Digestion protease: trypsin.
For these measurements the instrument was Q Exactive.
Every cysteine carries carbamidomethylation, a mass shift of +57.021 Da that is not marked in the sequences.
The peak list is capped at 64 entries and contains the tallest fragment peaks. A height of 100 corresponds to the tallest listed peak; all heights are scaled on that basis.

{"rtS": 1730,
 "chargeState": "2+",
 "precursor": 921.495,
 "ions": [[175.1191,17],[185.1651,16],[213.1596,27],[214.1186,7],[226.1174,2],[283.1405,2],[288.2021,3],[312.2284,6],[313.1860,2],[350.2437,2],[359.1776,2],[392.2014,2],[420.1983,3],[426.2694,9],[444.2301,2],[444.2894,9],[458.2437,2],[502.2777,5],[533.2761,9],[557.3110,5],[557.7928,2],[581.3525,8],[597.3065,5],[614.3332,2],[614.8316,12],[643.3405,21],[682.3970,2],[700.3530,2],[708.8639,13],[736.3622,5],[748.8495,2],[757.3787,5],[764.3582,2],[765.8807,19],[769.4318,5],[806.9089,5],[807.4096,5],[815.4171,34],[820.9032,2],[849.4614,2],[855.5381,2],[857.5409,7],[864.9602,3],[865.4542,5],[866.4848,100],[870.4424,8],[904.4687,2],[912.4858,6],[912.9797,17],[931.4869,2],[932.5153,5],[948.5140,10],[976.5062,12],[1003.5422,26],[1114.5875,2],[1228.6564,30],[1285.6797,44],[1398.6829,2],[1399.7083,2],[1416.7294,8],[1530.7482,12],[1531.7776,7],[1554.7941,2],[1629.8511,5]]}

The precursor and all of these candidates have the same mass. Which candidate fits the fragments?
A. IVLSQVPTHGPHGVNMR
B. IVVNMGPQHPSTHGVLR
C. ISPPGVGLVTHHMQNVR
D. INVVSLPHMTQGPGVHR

Answer B: IVVNMGPQHPSTHGVLR.

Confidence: confident
Peak labels: y1 (175.12), a2 (185.17), b2 (213.16), internal VN (214.12), internal PQ (226.12), internal GPQ (283.14), y2 (288.20), b3 (312.23), internal VVN (313.19), internal GPQH (420.20), b4 (426.27), internal VVNM (444.23), y4 (444.29), y9²⁺ (502.28), b5 (557.31), y10-NH3²⁺ (557.79), y5 (581.35), b6-NH3 (597.31), b6 (614.33), y11²⁺ (614.83), y12²⁺ (643.34), y6 (682.40), y13-NH3²⁺ (700.35), y13²⁺ (708.86), y14-NH3²⁺ (757.38), y14²⁺ (765.88), y7 (769.43), y15-NH3²⁺ (806.91), y15-NH3²⁺ isotope (807.41), y15²⁺ (815.42), y8-NH3 (849.46), y16²⁺ (864.96), y16²⁺ isotope (865.45), y8 (866.48), prec-H2O²⁺ (912.49), prec-NH3²⁺ (912.98), a9 (948.51), b9 (976.51), y9 (1003.54), y10-NH3 (1114.59), y11 (1228.66), y12 (1285.68), b13 (1398.68), y13-NH3 (1399.71), y13 (1416.73), y14 (1530.75), b15 (1554.79), y15 (1629.85)